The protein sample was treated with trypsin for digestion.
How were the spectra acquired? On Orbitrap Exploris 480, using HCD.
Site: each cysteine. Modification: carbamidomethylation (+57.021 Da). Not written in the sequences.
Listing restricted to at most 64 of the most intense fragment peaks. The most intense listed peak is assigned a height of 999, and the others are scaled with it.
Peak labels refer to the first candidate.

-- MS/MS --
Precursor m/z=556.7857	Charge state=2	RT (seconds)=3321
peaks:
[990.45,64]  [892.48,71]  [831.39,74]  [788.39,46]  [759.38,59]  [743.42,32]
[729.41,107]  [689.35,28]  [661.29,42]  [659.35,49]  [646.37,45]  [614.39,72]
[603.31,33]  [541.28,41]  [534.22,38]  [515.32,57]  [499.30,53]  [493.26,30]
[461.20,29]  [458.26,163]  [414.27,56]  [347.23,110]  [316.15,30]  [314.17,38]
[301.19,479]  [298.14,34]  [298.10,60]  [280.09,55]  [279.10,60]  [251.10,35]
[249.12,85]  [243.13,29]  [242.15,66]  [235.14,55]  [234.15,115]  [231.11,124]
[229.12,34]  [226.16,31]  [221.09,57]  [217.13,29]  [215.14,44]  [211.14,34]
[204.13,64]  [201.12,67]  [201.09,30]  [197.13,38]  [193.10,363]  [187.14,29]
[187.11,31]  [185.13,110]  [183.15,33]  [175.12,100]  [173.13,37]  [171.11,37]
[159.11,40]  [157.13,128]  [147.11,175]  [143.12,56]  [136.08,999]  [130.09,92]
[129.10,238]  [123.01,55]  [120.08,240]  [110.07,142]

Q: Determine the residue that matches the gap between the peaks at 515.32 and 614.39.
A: Observed 99.07, residue mass 99.07, matched to valine (V).

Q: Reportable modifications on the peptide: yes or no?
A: No reportable modification.

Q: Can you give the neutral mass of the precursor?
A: 1111.557 Da, which is the difference m/z − 1.00728 multiplied by 2.

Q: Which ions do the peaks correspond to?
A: y1-H2O 129.10 | y1-NH3 130.09 | Imm-Y 136.08 | y1 147.11 | internal-VT-CO 173.13 | internal-LP-CO 183.15 | y2-NH3 187.11 | internal-TL-CO 187.14 | a2 193.10 | internal-TL-H2O 197.13 | internal-VT 201.12 | y2 204.13 | internal-LP 211.14 | internal-TL 215.14 | b2 221.09 | internal-YD-CO 251.10 | internal-YD 279.10 | internal-DVT-H2O 298.14 | y3 301.19 | internal-DVT 316.15 | y4 414.27 | y5 515.32 | y6 614.39 | y7 729.41 | y8 892.48

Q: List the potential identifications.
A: GYYDVTLPGK (99%)

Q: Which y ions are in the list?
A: y1, y2, y3, y4, y5, y6, y7 and y8.